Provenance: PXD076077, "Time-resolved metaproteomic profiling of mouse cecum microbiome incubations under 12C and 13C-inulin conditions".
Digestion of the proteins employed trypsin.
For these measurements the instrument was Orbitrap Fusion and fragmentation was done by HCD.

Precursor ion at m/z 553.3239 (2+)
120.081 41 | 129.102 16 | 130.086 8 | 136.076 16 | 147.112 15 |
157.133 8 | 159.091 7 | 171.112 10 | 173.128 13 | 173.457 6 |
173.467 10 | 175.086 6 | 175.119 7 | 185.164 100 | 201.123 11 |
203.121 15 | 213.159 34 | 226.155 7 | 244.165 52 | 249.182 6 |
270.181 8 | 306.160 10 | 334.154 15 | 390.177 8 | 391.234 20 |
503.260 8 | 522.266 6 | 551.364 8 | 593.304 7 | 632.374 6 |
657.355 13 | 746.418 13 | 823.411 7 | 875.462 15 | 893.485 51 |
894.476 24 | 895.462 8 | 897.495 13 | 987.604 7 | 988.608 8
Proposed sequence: LVFNQIFPK
Certainty: 0.99
Modifications: none
Precursor error: +0.1 ppm
Matched intensity: 59%
Measured neutral mass: 1104.633 Da
Assigned peaks:
  185.164 a2+
  244.165 y2+
  893.485 y7+
  120.081 imm F
  213.159 b2+
  391.234 y3+
  129.102 y1-H2O+
  147.112 y1+
  746.418 y6+
  503.260 internal FNQI
  130.086 y1-NH3+
  390.177 internal FNQ
  226.155 y2-H2O+
  632.374 y5+